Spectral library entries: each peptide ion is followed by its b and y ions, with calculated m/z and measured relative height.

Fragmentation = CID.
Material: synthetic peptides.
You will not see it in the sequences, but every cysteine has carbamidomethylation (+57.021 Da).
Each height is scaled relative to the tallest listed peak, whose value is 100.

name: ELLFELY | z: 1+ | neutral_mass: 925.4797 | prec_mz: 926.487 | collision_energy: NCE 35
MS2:
m_z = 356.218, RelativeIntensity = 3, assignment = b3+
m_z = 424.208, RelativeIntensity = 2, assignment = y3+
m_z = 503.286, RelativeIntensity = 9, assignment = b4+
m_z = 571.276, RelativeIntensity = 8, assignment = y4+
m_z = 632.329, RelativeIntensity = 30, assignment = b5+
m_z = 684.360, RelativeIntensity = 5, assignment = y5+
m_z = 745.413, RelativeIntensity = 100, assignment = b6+
m_z = 797.444, RelativeIntensity = 1, assignment = y6+
END

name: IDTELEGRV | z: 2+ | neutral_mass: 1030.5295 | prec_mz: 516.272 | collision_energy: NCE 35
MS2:
m_z = 229.118, RelativeIntensity = 16, assignment = b2+
m_z = 274.187, RelativeIntensity = 2, assignment = y2+
m_z = 330.166, RelativeIntensity = 6, assignment = b3+
m_z = 331.209, RelativeIntensity = 23, assignment = y3+
m_z = 351.693, RelativeIntensity = 4, assignment = y6++
m_z = 402.217, RelativeIntensity = 13, assignment = y7++
m_z = 457.733, RelativeIntensity = 66, assignment = b8++
m_z = 459.209, RelativeIntensity = 100, assignment = b4+
m_z = 460.251, RelativeIntensity = 55, assignment = y4+
m_z = 572.293, RelativeIntensity = 12, assignment = b5+
m_z = 573.336, RelativeIntensity = 32, assignment = y5+
m_z = 701.335, RelativeIntensity = 12, assignment = b6+
m_z = 702.378, RelativeIntensity = 16, assignment = y6+
m_z = 758.357, RelativeIntensity = 2, assignment = b7+
m_z = 803.426, RelativeIntensity = 31, assignment = y7+
m_z = 914.458, RelativeIntensity = 7, assignment = b8+
m_z = 918.453, RelativeIntensity = 30, assignment = y8+
END

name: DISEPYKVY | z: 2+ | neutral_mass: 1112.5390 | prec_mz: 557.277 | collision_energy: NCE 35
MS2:
m_z = 182.081, RelativeIntensity = 27, assignment = y1+
m_z = 229.118, RelativeIntensity = 21, assignment = b2+
m_z = 281.150, RelativeIntensity = 12, assignment = y2+
m_z = 316.150, RelativeIntensity = 6, assignment = b3+
m_z = 335.184, RelativeIntensity = 3, assignment = y5++
m_z = 399.705, RelativeIntensity = 3, assignment = y6++
m_z = 409.245, RelativeIntensity = 5, assignment = y3+
m_z = 417.206, RelativeIntensity = 3, assignment = b7++
m_z = 443.221, RelativeIntensity = 11, assignment = y7++
m_z = 445.193, RelativeIntensity = 16, assignment = b4+
m_z = 466.740, RelativeIntensity = 6, assignment = b8++
m_z = 542.246, RelativeIntensity = 4, assignment = b5+
m_z = 572.308, RelativeIntensity = 2, assignment = y4+
m_z = 669.361, RelativeIntensity = 82, assignment = y5+
m_z = 705.309, RelativeIntensity = 4, assignment = b6+
m_z = 798.403, RelativeIntensity = 10, assignment = y6+
m_z = 833.404, RelativeIntensity = 20, assignment = b7+
m_z = 885.435, RelativeIntensity = 51, assignment = y7+
m_z = 932.472, RelativeIntensity = 100, assignment = b8+
END

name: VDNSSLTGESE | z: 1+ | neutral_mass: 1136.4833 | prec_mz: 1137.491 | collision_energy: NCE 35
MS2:
m_z = 503.210, RelativeIntensity = 4, assignment = b5+
m_z = 522.204, RelativeIntensity = 23, assignment = y5+
m_z = 616.294, RelativeIntensity = 15, assignment = b6+
m_z = 635.288, RelativeIntensity = 21, assignment = y6+
m_z = 717.341, RelativeIntensity = 18, assignment = b7+
m_z = 722.320, RelativeIntensity = 17, assignment = y7+
m_z = 774.363, RelativeIntensity = 12, assignment = b8+
m_z = 809.352, RelativeIntensity = 9, assignment = y8+
m_z = 903.405, RelativeIntensity = 100, assignment = b9+
m_z = 923.395, RelativeIntensity = 14, assignment = y9+
m_z = 990.437, RelativeIntensity = 49, assignment = b10+
m_z = 1038.422, RelativeIntensity = 1, assignment = y10+
END

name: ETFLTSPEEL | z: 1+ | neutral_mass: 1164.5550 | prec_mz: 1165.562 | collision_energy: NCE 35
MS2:
m_z = 487.240, RelativeIntensity = 100, assignment = y4+
m_z = 491.250, RelativeIntensity = 2, assignment = b4+
m_z = 574.272, RelativeIntensity = 49, assignment = y5+
m_z = 592.298, RelativeIntensity = 6, assignment = b5+
m_z = 675.320, RelativeIntensity = 19, assignment = y6+
m_z = 679.330, RelativeIntensity = 22, assignment = b6+
m_z = 776.383, RelativeIntensity = 1, assignment = b7+
m_z = 788.404, RelativeIntensity = 15, assignment = y7+
m_z = 905.425, RelativeIntensity = 7, assignment = b8+
m_z = 935.472, RelativeIntensity = 17, assignment = y8+
m_z = 1034.468, RelativeIntensity = 58, assignment = b9+
END

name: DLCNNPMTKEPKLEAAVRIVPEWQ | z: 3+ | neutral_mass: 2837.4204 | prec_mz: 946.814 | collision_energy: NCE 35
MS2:
m_z = 333.156, RelativeIntensity = 4, assignment = y2+
m_z = 513.790, RelativeIntensity = 1, assignment = y8++
m_z = 559.251, RelativeIntensity = 22, assignment = y4+
m_z = 617.235, RelativeIntensity = 1, assignment = b5+
m_z = 658.320, RelativeIntensity = 2, assignment = y5+
m_z = 771.404, RelativeIntensity = 3, assignment = y6+
m_z = 818.464, RelativeIntensity = 5, assignment = y14++
m_z = 845.328, RelativeIntensity = 1, assignment = b7+
m_z = 871.416, RelativeIntensity = 3, assignment = b15++
m_z = 882.986, RelativeIntensity = 2, assignment = y15++
m_z = 906.935, RelativeIntensity = 3, assignment = b16++
m_z = 927.505, RelativeIntensity = 2, assignment = y7+
m_z = 1026.573, RelativeIntensity = 5, assignment = y8+
m_z = 1034.519, RelativeIntensity = 2, assignment = b18++
m_z = 1091.061, RelativeIntensity = 3, assignment = b19++
m_z = 1097.610, RelativeIntensity = 2, assignment = y9+
m_z = 1111.604, RelativeIntensity = 2, assignment = y19++
m_z = 1140.596, RelativeIntensity = 100, assignment = b20++
m_z = 1168.647, RelativeIntensity = 4, assignment = y10+
m_z = 1203.513, RelativeIntensity = 6, assignment = b10+
m_z = 1225.647, RelativeIntensity = 2, assignment = y21++
m_z = 1253.643, RelativeIntensity = 17, assignment = b22++
m_z = 1297.690, RelativeIntensity = 3, assignment = y11+
m_z = 1305.662, RelativeIntensity = 1, assignment = y22++
m_z = 1410.774, RelativeIntensity = 1, assignment = y12+
m_z = 1538.869, RelativeIntensity = 1, assignment = y13+
END

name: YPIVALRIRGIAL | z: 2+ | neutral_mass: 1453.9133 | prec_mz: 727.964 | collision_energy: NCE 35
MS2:
m_z = 261.123, RelativeIntensity = 8, assignment = b2+
m_z = 373.245, RelativeIntensity = 4, assignment = y4+
m_z = 374.207, RelativeIntensity = 10, assignment = b3+
m_z = 399.769, RelativeIntensity = 1, assignment = y7++
m_z = 456.311, RelativeIntensity = 2, assignment = y8++
m_z = 463.795, RelativeIntensity = 1, assignment = b8++
m_z = 473.276, RelativeIntensity = 10, assignment = b4+
m_z = 491.830, RelativeIntensity = 4, assignment = y9++
m_z = 529.346, RelativeIntensity = 10, assignment = y5+
m_z = 541.845, RelativeIntensity = 48, assignment = b9++
m_z = 544.313, RelativeIntensity = 7, assignment = b5+
m_z = 570.356, RelativeIntensity = 14, assignment = b10++
m_z = 597.906, RelativeIntensity = 9, assignment = y11++
m_z = 626.898, RelativeIntensity = 20, assignment = b11++
m_z = 642.430, RelativeIntensity = 23, assignment = y6+
m_z = 646.432, RelativeIntensity = 19, assignment = y12++
m_z = 657.397, RelativeIntensity = 6, assignment = b6+
m_z = 662.417, RelativeIntensity = 100, assignment = b12++
m_z = 798.531, RelativeIntensity = 5, assignment = y7+
m_z = 813.498, RelativeIntensity = 12, assignment = b7+
m_z = 911.615, RelativeIntensity = 6, assignment = y8+
m_z = 926.582, RelativeIntensity = 7, assignment = b8+
m_z = 982.652, RelativeIntensity = 8, assignment = y9+
m_z = 1081.720, RelativeIntensity = 6, assignment = y10+
m_z = 1082.683, RelativeIntensity = 3, assignment = b9+
m_z = 1194.804, RelativeIntensity = 4, assignment = y11+
END

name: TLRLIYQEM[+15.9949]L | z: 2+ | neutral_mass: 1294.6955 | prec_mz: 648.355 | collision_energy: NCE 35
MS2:
m_z = 215.139, RelativeIntensity = 3, assignment = b2+
m_z = 279.137, RelativeIntensity = 11, assignment = y2+
m_z = 371.240, RelativeIntensity = 12, assignment = b3+
m_z = 408.180, RelativeIntensity = 14, assignment = y3+
m_z = 444.769, RelativeIntensity = 1, assignment = b7++
m_z = 484.324, RelativeIntensity = 9, assignment = b4+
m_z = 509.290, RelativeIntensity = 12, assignment = b8++
m_z = 536.238, RelativeIntensity = 22, assignment = y4+
m_z = 541.289, RelativeIntensity = 6, assignment = y8++
m_z = 582.808, RelativeIntensity = 100, assignment = b9++
m_z = 597.408, RelativeIntensity = 100, assignment = b5+
m_z = 699.302, RelativeIntensity = 75, assignment = y5+
m_z = 760.472, RelativeIntensity = 51, assignment = b6+
m_z = 812.386, RelativeIntensity = 7, assignment = y6+
m_z = 888.530, RelativeIntensity = 44, assignment = b7+
m_z = 925.470, RelativeIntensity = 13, assignment = y7+
m_z = 1017.573, RelativeIntensity = 29, assignment = b8+
m_z = 1081.571, RelativeIntensity = 6, assignment = y8+
m_z = 1164.608, RelativeIntensity = 7, assignment = b9+
END

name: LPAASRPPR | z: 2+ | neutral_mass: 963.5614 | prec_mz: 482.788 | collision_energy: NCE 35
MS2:
m_z = 175.119, RelativeIntensity = 13, assignment = y1+
m_z = 211.144, RelativeIntensity = 6, assignment = b2+
m_z = 263.166, RelativeIntensity = 1, assignment = y4++
m_z = 272.172, RelativeIntensity = 2, assignment = y2+
m_z = 282.181, RelativeIntensity = 4, assignment = b3+
m_z = 306.682, RelativeIntensity = 3, assignment = y5++
m_z = 342.201, RelativeIntensity = 5, assignment = y6++
m_z = 347.206, RelativeIntensity = 1, assignment = b7++
m_z = 353.218, RelativeIntensity = 4, assignment = b4+
m_z = 369.224, RelativeIntensity = 39, assignment = y3+
m_z = 377.720, RelativeIntensity = 9, assignment = y7++
m_z = 395.732, RelativeIntensity = 4, assignment = b8++
m_z = 426.246, RelativeIntensity = 100, assignment = y8++
m_z = 440.250, RelativeIntensity = 28, assignment = b5+
m_z = 525.326, RelativeIntensity = 2, assignment = y4+
m_z = 596.352, RelativeIntensity = 31, assignment = b6+
m_z = 612.358, RelativeIntensity = 6, assignment = y5+
m_z = 683.395, RelativeIntensity = 8, assignment = y6+
m_z = 693.404, RelativeIntensity = 1, assignment = b7+
m_z = 754.432, RelativeIntensity = 9, assignment = y7+
m_z = 790.457, RelativeIntensity = 4, assignment = b8+
m_z = 851.485, RelativeIntensity = 2, assignment = y8+
END